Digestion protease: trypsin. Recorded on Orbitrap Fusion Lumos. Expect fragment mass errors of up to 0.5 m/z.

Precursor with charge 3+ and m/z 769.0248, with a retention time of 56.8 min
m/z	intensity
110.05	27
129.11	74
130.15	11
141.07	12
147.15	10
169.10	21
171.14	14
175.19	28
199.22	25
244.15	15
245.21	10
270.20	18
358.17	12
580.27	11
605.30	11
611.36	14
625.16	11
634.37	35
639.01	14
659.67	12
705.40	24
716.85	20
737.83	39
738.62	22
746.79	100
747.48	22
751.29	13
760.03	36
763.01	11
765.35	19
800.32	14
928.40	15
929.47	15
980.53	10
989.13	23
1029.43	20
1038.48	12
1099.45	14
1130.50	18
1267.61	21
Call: C(pyrocam)GKPFTHQVHTTYC(cam)FSPVR (confidence 70%)
Observed mass: 2304.053 Da
Peaks accounted for:
mz,ion
110.05,immonium H
175.19,y1+
605.30,y5+
634.37,y10++
639.01,b11++
659.67,y16+++
763.01,p-H2O+++
765.35,y6+
928.40,y7+
989.13,y16++
1029.43,y8+
1038.48,b9+
1130.50,y9+
1267.61,y10+